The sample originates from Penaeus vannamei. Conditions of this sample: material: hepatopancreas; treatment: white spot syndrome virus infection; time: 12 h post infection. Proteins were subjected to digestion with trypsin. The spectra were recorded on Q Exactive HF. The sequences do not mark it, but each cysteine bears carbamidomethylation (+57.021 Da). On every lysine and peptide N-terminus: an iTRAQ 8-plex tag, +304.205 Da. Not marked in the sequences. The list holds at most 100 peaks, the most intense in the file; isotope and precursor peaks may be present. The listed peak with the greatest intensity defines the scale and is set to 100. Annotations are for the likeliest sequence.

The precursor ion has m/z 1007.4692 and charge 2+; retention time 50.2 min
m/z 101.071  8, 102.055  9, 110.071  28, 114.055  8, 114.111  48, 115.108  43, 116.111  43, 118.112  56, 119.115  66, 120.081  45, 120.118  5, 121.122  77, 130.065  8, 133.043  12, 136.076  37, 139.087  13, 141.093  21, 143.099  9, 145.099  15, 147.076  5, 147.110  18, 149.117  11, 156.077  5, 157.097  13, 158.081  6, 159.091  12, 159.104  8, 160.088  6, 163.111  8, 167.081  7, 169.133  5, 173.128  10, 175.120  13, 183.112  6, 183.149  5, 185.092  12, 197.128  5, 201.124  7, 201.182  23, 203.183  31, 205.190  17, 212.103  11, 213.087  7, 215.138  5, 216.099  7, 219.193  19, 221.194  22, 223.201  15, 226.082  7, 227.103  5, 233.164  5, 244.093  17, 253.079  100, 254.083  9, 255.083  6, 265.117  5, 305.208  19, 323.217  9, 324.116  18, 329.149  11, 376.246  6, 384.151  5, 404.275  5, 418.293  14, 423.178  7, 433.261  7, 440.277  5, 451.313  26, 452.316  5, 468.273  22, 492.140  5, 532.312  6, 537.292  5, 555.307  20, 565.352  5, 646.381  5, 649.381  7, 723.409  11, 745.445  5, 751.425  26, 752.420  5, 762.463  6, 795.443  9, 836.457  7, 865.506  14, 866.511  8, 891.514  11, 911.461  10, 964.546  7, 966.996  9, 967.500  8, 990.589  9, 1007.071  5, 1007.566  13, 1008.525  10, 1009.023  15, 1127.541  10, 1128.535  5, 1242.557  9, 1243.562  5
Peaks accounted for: 329.15 y2+; 468.27 b1+; 555.31 b2+; 751.43 b4+; 911.46 b5+; 1127.54 b7+; 1242.56 b8+; 537.29 b2-H2O+; 440.28 a1+; 101.07 immonium Q; 102.06 immonium E; 133.04 immonium C(cam); 136.08 immonium Y; 114.11 tag reporter; 115.11 tag reporter; 116.11 tag reporter; 118.11 tag reporter; 119.12 tag reporter; 120.12 tag reporter; 121.12 tag reporter; 1128.54 b7+ 13C; 1243.56 b8+ 13C
Likeliest peptide: YSPVCSEDQTTLFY
Confidence: highly likely, 85%
Modifications: only the fixed ones
Elemental formula: C83[13C]7H132N19[15N]O30S
Calculated monoisotopic mass: 2012.9344 Da
Matched intensity: 37%
Backbone bonds with an ion: 7 of 13
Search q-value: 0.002
Specificity: one end was not made by the enzyme
Order taken from the database: P3-V4, S6-E7, Q9-L12, F13-Y14